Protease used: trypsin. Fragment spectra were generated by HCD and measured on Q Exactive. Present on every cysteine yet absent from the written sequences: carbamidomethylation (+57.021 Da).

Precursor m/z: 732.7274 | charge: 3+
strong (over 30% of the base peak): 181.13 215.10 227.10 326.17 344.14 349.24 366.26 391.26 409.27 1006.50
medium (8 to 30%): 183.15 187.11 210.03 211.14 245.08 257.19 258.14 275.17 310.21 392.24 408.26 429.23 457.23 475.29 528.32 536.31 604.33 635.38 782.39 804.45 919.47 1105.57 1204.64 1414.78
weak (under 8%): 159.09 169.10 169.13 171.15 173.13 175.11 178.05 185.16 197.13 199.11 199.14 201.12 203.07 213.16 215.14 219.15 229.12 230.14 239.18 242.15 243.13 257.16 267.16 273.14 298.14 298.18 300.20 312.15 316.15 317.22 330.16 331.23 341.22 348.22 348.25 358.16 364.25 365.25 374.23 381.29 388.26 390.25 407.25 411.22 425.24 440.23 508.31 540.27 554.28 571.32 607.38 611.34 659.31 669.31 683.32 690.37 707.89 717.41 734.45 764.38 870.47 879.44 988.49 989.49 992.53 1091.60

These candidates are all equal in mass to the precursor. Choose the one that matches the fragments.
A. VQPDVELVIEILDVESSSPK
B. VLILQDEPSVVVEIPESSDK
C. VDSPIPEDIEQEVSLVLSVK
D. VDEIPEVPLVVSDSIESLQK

D: VDEIPEVPLVVSDSIESLQK. Matched ions (b and y): 0 for A, 1 for B, 1 for C and 22 for D.

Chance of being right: 99%
Peak assignments: 344.14: b3+, 1006.50: y9+, 215.10: b2+, 326.17: int(PEV), 1105.57: y10+, 1414.78: y13+, 475.29: y4+, 604.33: y5+, 310.21: int(VPL), 919.47: y8+, 782.39: b7+, 804.45: y7+, 457.23: b4+, 635.38: int(PEVPLV), 429.23: a4+, 1204.64: y11+, 187.11: a2+, 258.14: y2-NH3+, 536.31: int(PEVPL), 275.17: y2+, 717.41: y6+, 358.16: int(DEI), 992.53: b9+, 707.89: y13++, 388.26: y3+, 683.32: b6+, 316.15: a3+, 1091.60: b10+, 312.15: int(SIE-H2O), 870.47: y16++, 257.16: y2-H2O+, 611.34: int(PLVVSD), 988.49: y9-H2O+, 879.44: b8+, 764.38: b7-H2O+, 330.16: int(SIE), 554.28: b5+